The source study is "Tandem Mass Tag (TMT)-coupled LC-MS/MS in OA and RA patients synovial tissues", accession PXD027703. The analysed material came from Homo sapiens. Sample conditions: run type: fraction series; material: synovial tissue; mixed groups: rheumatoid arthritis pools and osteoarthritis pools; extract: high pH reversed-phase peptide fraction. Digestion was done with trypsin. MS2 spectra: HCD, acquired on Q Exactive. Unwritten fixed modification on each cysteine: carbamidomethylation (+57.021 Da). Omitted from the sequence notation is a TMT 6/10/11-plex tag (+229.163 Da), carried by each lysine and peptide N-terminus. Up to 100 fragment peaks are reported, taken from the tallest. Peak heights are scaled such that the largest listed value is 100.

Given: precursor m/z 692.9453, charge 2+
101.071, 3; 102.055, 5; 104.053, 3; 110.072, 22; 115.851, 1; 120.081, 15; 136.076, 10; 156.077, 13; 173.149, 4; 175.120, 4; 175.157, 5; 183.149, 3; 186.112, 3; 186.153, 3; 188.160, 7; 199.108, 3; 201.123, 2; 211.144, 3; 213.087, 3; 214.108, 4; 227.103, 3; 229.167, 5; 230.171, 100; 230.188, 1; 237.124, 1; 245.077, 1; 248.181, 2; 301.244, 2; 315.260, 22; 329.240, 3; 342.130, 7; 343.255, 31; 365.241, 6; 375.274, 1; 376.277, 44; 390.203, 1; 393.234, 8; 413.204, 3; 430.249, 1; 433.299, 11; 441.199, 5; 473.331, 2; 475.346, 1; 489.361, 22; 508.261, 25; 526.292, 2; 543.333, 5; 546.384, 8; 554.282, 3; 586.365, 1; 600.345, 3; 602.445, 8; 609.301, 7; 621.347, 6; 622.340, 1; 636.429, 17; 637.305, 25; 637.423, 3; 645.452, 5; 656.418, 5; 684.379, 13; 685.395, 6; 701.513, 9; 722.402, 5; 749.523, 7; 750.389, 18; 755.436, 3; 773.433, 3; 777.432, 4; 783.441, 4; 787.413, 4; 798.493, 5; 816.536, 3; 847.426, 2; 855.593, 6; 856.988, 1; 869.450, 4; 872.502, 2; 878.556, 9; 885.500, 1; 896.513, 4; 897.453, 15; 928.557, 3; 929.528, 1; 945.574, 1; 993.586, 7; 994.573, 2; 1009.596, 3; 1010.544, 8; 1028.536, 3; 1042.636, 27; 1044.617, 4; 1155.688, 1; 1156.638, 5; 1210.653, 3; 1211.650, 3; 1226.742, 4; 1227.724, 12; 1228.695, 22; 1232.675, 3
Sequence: LPEDVLLK, probability 99%
Elemental formula: C59[13C]8H115N11[15N]2O17; Share of listed intensity explained: 40%; Cleavages seen: 7 of 7; Order not fixed by the main ion series: none
Interpreted peaks: 102.055 -> imm(E) | 230.171 -> tag ion | 315.260 -> a1 | 342.130 -> PED internal | 343.255 -> b1 | 376.277 -> y1 | 441.199 -> PEDV internal | 489.361 -> y2 | 554.282 -> PEDVL internal | 602.445 -> y3 | 684.379 -> b4 | 701.513 -> y4 | 783.441 -> b5 | 816.536 -> y5 | 928.557 -> y6-NH3 | 945.574 -> y6 | 1042.636 -> y7